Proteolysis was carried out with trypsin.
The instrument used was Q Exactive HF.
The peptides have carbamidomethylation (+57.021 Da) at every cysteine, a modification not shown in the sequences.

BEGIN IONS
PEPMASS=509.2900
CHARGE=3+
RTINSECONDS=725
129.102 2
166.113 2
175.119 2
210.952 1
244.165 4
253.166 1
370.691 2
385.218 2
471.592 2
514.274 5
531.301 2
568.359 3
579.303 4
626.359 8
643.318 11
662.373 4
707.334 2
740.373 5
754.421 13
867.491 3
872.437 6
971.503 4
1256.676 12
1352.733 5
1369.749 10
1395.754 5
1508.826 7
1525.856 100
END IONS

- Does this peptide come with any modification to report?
  No, nothing to report.

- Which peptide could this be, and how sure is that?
  1. LRVEQQIQAERR	99%

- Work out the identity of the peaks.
  166.113: y(2)^2; 175.119: y(1); 253.166: b(2)-NH3; 385.218: internal RVE; 471.592: y(11)^3; 514.274: y(4)-NH3; 531.301: y(4); 579.303: y(9)^2; 626.359: b(5); 754.421: b(6); 867.491: b(7); 1256.676: y(10); 1395.754: y(11)-NH3; 1525.856: precursor